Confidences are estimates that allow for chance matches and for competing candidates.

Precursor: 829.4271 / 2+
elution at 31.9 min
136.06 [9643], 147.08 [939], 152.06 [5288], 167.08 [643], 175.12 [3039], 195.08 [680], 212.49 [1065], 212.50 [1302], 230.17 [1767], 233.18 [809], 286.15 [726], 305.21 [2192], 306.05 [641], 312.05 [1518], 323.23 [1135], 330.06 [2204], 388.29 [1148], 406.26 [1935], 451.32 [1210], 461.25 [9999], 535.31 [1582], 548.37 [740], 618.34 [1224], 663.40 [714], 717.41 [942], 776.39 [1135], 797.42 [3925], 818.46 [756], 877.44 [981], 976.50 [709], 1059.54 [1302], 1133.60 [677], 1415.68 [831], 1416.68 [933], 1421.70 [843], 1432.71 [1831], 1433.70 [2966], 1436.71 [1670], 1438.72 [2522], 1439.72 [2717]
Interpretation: (tmtpro)-TEM(ox)VTISDASQR
Reliability: 99%
Modified residues: a TMTpro tag on the N-terminus and oxidation on M3 | Chemical formula: C61[13C]7H117N17[15N]2O26S | Monoisotopic mass: 1656.8313 Da | Matched intensity: 40% | Bonds covered: 7 of 11 | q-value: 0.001 | Protein match: Band 4.1-like protein 2 (Epb41l2, O70318) | Residues: 858-869 | Precursor neutral mass: 1656.840 Da | Residues whose order the peaks leave open: I6-D8, A9-Q11
Identified fragments:
175.12	y1
286.15	y2-17
305.21	cleaved tag
406.26	b1
461.25	y4
535.31	b2
618.34	b3-64
717.41	b4-64
776.39	y7
797.42	p-64^2
818.46	b5-64
877.44	y8
976.50	y9
1059.54	y10-64
1133.60	b8-64

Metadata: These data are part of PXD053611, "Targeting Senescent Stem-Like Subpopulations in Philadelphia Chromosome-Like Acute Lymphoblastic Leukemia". The sample was obtained from Mus musculus. Cells were lysed, digested, desalted and labelled with TMT16, then pooled. The pool was separated by high-pH HPLC into 40 fractions concatenated to 20. Phosphopeptides were enriched with TiO2 and analysed on a Q Exactive HF. Sample details: run type: fraction series; material: leukemia cells from xenograft; health: CRLF2-rearranged Ph-like B-cell acute lymphoblastic leukemia; treatment: ruxolitinib in vivo; extract: TiO2 phosphopeptide enrichment; mixed channels: ruxolitinib 0, 3, 7, 28, 56 days in two xenograft models; fraction: 14. Digested with trypsin. Note that the data were acquired on Q Exactive HF with HCD fragmentation.